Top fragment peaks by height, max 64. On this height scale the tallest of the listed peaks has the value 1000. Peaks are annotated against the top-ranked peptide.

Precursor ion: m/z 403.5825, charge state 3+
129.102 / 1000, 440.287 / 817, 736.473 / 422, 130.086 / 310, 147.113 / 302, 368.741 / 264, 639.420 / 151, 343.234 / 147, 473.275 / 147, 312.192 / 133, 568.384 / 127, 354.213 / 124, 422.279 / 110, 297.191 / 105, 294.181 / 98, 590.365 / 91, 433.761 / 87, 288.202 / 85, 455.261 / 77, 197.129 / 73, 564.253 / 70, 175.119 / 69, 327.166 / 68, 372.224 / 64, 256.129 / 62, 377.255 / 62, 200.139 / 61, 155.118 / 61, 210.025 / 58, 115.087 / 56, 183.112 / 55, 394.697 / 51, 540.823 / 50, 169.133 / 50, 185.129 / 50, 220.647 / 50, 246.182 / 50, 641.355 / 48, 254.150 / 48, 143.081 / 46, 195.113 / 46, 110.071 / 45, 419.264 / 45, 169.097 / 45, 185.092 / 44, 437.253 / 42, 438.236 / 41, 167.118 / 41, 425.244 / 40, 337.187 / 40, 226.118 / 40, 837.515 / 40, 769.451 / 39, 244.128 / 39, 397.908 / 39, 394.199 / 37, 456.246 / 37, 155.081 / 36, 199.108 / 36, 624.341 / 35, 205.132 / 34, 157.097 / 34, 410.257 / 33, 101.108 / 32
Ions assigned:
129.102,y(1)-H2O
440.287,y(4)
736.473,y(7)
130.086,y(1)-NH3
147.113,y(1)
368.741,y(7)^2+
639.420,y(6)
343.234,y(3)
473.275,b(5)
568.384,y(5)
354.213,b(4)-H2O
422.279,y(4)-H2O
297.191,int. PAK
294.181,int. PPV
590.365,int. PAKPPV
433.761,b(9)^2+
455.261,b(5)-H2O
197.129,int. PV
372.224,b(4)
200.139,b(2)
115.087,int. AA-CO
183.112,b(2)-NH3
540.823,y(11)^2+
169.133,int. PV-CO
220.647,y(4)^2+
246.182,y(2)
641.355,b(7)
254.150,b(3)-NH3
143.081,int. AA
195.113,int. PP
419.264,y(8)^2+
169.097,int. PA
167.118,int. PP-CO
425.244,b(9)-NH3^2+
226.118,int. AAT-H2O
837.515,y(8)
769.451,b(8)
244.128,int. AAT
397.908,precursor-NH3^3+
456.246,b(5)-NH3
199.108,int. TP
624.341,b(7)-NH3
410.257,y(8)-H2O^2+
101.108,a(1)
Candidate peptides:
  KAATTPAKPPVK - 0.99
Error: -2.6 ppm | Intensity explained: 83% | Bonds covered: 10 of 11 | Neutral mass: 1207.726 Da | Order not shown by the fragments: A3-T4

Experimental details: Enzyme used for proteolysis: trypsin. How were the spectra acquired? On Q Exactive, using HCD.